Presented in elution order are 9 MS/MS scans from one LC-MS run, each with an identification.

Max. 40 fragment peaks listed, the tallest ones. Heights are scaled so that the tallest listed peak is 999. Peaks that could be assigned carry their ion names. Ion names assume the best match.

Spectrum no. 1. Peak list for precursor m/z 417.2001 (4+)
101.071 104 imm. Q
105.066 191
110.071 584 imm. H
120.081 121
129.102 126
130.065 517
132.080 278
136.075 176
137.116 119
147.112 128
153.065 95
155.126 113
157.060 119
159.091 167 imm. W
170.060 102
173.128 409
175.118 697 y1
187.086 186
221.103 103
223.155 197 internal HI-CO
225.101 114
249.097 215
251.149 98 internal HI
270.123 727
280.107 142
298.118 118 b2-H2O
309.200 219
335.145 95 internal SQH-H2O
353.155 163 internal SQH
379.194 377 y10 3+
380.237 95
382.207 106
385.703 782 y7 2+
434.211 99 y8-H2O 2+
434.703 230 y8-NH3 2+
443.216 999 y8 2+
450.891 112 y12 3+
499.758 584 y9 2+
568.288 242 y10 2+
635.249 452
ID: EWSQHIN(+0.98)GASHSRR
Match confidence: 90%
Alternatives: n/a

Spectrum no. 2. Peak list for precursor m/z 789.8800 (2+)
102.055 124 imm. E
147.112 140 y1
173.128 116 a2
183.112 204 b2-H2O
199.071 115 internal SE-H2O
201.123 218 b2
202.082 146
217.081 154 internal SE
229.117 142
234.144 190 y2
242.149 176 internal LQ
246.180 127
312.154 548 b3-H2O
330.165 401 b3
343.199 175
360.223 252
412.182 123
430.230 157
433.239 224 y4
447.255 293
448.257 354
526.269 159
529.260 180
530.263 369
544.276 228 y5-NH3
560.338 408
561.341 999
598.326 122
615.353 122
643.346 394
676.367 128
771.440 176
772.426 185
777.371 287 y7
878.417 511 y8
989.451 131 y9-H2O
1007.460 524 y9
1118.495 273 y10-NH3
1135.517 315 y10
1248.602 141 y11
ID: LSELQETSEQAQSK via the M+1 peak
Match confidence: 90%
Alternatives: n/a

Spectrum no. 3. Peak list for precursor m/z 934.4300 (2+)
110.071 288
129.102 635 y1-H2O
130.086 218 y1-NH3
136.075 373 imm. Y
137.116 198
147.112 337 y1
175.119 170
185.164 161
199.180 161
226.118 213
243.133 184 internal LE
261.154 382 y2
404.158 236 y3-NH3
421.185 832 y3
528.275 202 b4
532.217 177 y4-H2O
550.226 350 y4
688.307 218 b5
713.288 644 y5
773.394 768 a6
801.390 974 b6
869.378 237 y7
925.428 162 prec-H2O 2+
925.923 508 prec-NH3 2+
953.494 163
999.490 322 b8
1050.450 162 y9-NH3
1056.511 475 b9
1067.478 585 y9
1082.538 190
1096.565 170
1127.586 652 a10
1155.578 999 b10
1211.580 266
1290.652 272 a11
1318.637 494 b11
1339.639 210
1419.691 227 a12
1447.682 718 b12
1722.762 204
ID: RLEEC(+57.02)LPTGVYEC(+57.02)NK
Match confidence: 90%
Alternatives: n/a

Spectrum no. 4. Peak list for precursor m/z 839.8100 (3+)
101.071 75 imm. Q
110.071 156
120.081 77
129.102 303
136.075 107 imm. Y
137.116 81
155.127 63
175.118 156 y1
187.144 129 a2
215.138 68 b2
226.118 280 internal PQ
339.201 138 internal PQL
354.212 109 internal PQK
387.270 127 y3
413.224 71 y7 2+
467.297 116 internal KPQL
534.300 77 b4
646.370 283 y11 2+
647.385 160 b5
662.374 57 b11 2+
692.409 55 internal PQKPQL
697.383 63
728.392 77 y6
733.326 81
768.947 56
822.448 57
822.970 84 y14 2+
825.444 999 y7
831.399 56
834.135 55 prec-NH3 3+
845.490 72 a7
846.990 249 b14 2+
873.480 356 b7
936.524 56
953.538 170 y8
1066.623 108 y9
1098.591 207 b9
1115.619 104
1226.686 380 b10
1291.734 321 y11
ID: TLYRIPEPQKPQLKPPEDIVR
Match confidence: 99%
Alternatives: n/a

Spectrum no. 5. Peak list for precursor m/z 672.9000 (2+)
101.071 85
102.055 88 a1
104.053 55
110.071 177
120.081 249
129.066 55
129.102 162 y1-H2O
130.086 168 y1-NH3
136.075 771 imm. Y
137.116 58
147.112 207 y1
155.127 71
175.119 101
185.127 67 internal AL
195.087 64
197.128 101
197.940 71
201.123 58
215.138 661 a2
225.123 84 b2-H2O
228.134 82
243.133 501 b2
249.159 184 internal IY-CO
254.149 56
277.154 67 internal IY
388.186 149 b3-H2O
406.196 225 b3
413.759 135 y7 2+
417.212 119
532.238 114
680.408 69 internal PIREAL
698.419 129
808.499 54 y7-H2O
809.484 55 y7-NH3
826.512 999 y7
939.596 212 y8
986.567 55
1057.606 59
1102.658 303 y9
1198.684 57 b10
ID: EIYLPIREALK
Match confidence: 90%
Alternatives: n/a

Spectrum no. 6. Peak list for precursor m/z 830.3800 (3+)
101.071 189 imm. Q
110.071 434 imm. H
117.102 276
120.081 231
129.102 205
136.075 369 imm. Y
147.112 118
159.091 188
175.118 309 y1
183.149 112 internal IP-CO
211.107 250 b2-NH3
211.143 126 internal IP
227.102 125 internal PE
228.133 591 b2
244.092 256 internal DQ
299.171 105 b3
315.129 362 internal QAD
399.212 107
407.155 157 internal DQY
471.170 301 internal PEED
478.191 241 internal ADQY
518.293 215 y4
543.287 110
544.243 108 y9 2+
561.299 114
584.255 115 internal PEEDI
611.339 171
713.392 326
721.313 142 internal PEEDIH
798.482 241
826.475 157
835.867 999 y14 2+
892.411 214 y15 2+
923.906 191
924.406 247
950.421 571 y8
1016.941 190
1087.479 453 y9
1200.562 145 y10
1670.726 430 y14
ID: VQADQYIPEEDIHGEMDTIER via the M+1 peak
Match confidence: 90%
Alternatives: n/a

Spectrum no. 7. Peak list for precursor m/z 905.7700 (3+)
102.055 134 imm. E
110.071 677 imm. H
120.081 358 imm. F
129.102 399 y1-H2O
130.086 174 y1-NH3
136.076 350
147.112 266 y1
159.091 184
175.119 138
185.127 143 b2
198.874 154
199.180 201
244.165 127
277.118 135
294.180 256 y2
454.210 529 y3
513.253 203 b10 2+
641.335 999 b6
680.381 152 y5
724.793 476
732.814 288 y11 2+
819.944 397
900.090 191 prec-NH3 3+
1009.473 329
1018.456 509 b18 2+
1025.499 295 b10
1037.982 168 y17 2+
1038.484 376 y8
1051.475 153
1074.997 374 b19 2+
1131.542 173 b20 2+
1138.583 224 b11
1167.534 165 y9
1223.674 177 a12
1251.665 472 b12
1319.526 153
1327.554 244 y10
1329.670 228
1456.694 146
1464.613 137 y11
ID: IAGRQDPGTELLHC(+57.02)ENEDLIC(+57.02)FK
Match confidence: 90%
Alternatives: n/a

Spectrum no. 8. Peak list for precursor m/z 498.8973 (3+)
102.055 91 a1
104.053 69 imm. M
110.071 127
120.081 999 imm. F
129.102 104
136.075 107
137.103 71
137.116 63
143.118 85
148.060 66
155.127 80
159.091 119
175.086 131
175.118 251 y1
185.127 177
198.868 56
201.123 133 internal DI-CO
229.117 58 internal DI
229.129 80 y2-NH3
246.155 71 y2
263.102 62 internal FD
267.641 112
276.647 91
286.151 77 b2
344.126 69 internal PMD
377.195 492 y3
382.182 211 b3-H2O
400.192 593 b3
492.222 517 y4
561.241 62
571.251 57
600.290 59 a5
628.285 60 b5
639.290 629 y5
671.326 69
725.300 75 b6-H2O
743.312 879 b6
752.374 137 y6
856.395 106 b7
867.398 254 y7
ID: ERNPMDIFDMAR
Match confidence: 99%
Alternatives: n/a

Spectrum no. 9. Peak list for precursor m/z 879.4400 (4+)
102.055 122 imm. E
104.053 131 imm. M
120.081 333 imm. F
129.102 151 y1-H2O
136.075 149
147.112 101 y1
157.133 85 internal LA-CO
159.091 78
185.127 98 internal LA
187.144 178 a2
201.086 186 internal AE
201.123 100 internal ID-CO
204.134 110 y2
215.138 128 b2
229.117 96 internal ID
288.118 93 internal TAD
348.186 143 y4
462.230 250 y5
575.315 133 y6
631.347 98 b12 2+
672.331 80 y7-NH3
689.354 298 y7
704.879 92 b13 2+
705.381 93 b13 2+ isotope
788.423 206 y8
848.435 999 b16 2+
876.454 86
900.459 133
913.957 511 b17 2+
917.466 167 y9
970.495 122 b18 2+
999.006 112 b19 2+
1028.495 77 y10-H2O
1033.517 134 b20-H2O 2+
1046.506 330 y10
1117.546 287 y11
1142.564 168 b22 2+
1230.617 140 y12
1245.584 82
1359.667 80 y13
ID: TIGTKPVAHIDQFTADMLGSAELAEEVNLNGSGK via the M+1 peak
Match confidence: 90%
Alternatives: n/a

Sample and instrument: The sample under study is from Homo sapiens. Sample details: strain: HEK293; material: cells; extract: total proteome; method: SILAC labelling; fraction: 07. Protease for the digest: trypsin. The method of fragmentation was HCD.